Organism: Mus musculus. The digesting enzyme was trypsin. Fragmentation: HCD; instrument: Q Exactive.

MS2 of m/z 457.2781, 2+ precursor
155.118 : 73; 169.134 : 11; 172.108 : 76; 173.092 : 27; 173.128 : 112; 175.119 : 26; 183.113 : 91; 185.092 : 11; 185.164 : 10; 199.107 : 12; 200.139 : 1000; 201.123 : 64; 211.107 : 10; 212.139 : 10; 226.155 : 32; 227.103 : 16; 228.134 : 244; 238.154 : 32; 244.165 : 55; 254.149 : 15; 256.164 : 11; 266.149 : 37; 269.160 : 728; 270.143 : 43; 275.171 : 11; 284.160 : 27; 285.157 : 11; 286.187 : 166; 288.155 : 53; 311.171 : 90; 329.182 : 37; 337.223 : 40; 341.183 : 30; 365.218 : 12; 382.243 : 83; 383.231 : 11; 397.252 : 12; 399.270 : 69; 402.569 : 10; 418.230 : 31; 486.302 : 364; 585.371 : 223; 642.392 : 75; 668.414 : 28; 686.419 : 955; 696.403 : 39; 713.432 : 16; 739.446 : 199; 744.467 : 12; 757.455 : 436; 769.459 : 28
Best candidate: LSQVTLPR
Conf.: strong, 95%
Mass error: +2.6 ppm
Backbone bonds with an ion: 4 of 7
Assigned peaks:
155.118 : 73 ?; 169.134 : 11 ?; 172.108 : 76 ?; 173.092 : 27 ?; 173.128 : 112 a2; 175.119 : 26 y1; 183.113 : 91 b2-H2O; 185.092 : 11 ?; 185.164 : 10 ?; 199.107 : 12 ?; 200.139 : 1000 ?; 201.123 : 64 b2; 211.107 : 10 ?; 212.139 : 10 ?; 226.155 : 32 ?; 227.103 : 16 ?; 228.134 : 244 ?; 238.154 : 32 ?; 244.165 : 55 ?; 254.149 : 15 ?; 256.164 : 11 ?; 266.149 : 37 ?; 269.160 : 728 ?; 270.143 : 43 ?; 275.171 : 11 ?; 284.160 : 27 ?; 285.157 : 11 ?; 286.187 : 166 ?; 288.155 : 53 ?; 311.171 : 90 b3-H2O; 329.182 : 37 b3; 337.223 : 40 ?; 341.183 : 30 ?; 365.218 : 12 ?; 382.243 : 83 ?; 383.231 : 11 ?; 397.252 : 12 ?; 399.270 : 69 ?; 402.569 : 10 ?; 418.230 : 31 ?; 486.302 : 364 y4; 585.371 : 223 y5; 642.392 : 75 ?; 668.414 : 28 ?; 686.419 : 955 ?; 696.403 : 39 y6-NH3; 713.432 : 16 y6; 739.446 : 199 ?; 744.467 : 12 ?; 757.455 : 436 ?; 769.459 : 28 ?